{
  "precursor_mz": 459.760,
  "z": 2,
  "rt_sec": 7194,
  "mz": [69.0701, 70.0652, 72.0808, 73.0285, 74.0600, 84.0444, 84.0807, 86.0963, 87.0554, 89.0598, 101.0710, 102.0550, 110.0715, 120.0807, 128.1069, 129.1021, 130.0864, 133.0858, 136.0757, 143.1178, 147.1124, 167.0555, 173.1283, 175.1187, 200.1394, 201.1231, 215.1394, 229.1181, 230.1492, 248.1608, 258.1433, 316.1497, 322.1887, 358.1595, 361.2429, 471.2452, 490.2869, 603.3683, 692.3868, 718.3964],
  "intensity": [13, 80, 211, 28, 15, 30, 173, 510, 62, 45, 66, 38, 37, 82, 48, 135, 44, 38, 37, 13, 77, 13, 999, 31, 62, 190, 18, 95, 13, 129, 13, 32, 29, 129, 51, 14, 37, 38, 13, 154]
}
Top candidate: SIDIEITK (0.99)
PTMs: none; Cleavages seen: 6 of 7; Order taken from the database: S1-I2
Marked peaks: 74.0600 imm(T) | 84.0444 imm(E-H2O) | 84.0807 imm(K-NH3) | 86.0963 imm(L/I) | 102.0550 imm(E) | 129.1021 y1-H2O | 130.0864 y1-NH3 | 147.1124 y1 | 173.1283 a2 | 201.1231 b2 | 215.1394 IT internal | 229.1181 ID internal | 230.1492 y2-H2O | 248.1608 y2 | 316.1497 b3 | 358.1595 DIE internal | 361.2429 y3 | 471.2452 IDIE internal | 490.2869 y4 | 603.3683 y5 | 718.3964 y6

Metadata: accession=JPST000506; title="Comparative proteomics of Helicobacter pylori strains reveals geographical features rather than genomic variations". Proteins were proteolysed with trypsin.